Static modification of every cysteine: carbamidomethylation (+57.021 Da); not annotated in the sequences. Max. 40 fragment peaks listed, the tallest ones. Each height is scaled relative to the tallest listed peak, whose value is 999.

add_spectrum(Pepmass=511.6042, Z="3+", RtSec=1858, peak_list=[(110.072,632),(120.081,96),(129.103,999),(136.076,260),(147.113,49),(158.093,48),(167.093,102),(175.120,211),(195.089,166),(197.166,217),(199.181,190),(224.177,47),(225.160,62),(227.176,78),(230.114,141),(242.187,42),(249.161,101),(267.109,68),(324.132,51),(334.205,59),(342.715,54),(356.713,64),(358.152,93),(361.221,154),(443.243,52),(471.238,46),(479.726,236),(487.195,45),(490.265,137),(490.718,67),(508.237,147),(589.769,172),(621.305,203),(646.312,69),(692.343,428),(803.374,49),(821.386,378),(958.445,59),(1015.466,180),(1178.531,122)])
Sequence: KIIYGHEAMESVR [firm]
PTMs: none | Formula: C67H109N19O20S | Intensity explained: 71% | Bond coverage: 10 of 12 | Taxon: Kuenenia stuttgartiensis | Stretches of unproven order: K1-I2, S11-V12
Explained peaks: 110.072: immonium H, 136.076: immonium Y, 158.093: y1-NH3, 167.093: GH-CO internal, 175.120: y1, 195.089: GH internal, 199.181: II-CO internal, 224.177: b2-H2O, 225.160: b2-NH3, 227.176: II internal, 242.187: b2, 267.109: HE internal, 324.132: GHE internal, 356.713: b6++, 358.152: YGH internal, 361.221: y3, 471.238: IYGH internal, 479.726: y8++, 487.195: YGHE internal, 490.265: y4, 508.237: y9++, 589.769: y10++, 621.305: y5, 646.312: y11++, 692.343: y6, 803.374: y7-H2O, 821.386: y7, 958.445: y8, 1015.466: y9, 1178.531: y10

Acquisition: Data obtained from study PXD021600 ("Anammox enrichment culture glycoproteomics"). Species in the dataset: Candidatus Kuenenia stuttgartensis and Candidatus Brocadia sapporoensis. The sample: material: enrichment culture biomass. enzyme=trypsin. Fragment spectra were generated by HCD and measured on Q Exactive.